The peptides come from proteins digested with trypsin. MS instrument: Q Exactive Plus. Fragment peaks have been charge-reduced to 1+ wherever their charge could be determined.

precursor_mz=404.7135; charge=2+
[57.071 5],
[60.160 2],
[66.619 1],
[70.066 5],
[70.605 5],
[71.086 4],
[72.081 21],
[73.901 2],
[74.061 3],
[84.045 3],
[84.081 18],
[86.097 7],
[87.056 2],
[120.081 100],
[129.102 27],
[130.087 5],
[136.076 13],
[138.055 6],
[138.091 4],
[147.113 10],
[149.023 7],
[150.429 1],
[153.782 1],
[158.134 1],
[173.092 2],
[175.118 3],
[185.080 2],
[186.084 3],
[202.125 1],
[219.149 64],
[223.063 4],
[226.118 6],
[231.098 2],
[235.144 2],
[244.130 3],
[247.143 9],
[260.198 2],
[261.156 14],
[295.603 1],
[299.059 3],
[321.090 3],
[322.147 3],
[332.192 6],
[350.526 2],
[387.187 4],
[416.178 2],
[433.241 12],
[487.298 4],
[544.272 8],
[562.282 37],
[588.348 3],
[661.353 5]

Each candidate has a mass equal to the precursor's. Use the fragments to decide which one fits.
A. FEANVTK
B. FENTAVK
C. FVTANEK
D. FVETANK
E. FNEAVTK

D. In terms of matched b and y ions, the counts are 2 for A, 2 for B, 4 for C, 7 for D and 2 for E.

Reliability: high, 99%
Peak assignments:
72.081  immonium V
74.061  immonium T
84.045  immonium E-H2O
84.081  immonium K-NH3
87.056  immonium N
120.081  immonium F
129.102  y1-H2O
130.087  y1-NH3
147.113  y1
173.092  internal TA
219.149  a2
231.098  internal ET
244.130  y2-NH3
247.143  b2
261.156  y2
332.192  y3
416.178  internal ETAN
433.241  y4
544.272  y5-H2O
562.282  y5
661.353  y6